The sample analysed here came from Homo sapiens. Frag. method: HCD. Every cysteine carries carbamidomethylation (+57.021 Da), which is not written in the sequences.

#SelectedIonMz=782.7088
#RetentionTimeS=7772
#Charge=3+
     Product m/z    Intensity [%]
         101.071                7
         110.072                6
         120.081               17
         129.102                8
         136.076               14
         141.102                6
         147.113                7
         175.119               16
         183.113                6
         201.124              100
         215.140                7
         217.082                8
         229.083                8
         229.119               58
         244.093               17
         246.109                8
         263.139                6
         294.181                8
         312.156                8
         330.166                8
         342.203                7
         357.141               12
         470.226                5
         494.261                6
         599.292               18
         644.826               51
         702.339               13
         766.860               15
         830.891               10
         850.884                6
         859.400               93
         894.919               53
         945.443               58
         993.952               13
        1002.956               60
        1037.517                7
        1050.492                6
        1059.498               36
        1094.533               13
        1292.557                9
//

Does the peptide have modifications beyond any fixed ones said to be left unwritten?
The answer is no.

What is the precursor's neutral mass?
2345.105 Da, i.e. (m/z − 1.00728) × 3.

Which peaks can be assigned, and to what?
mz,ion
175.119,y1
599.292,y4
644.826,y10²⁺
702.339,y11²⁺
766.860,y12²⁺
830.891,y13²⁺
859.400,y14²⁺
894.919,y15²⁺
945.443,y16²⁺
1002.956,y17²⁺
1059.498,y18²⁺
229.119,b2
342.203,b3
1292.557,b12
1037.517,y8-NH3
850.884,y14-NH3²⁺
993.952,y17-H2O²⁺
1050.492,y18-H2O²⁺
201.124,a2
217.082,int. DT
312.156,int. LDT-H2O
330.166,int. LDT
101.071,imm. Q
120.081,imm. F
136.076,imm. Y

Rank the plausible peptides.
DILDTAGQEDYAAIRDNYFR (0.99)

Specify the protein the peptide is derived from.
Ras-related protein Ral-A (RALA, P11233), residues 65 to 84 (shared; other genes: 1).

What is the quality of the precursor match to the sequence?
With a calculated m/z of 782.7047, the error comes to +5.2 ppm.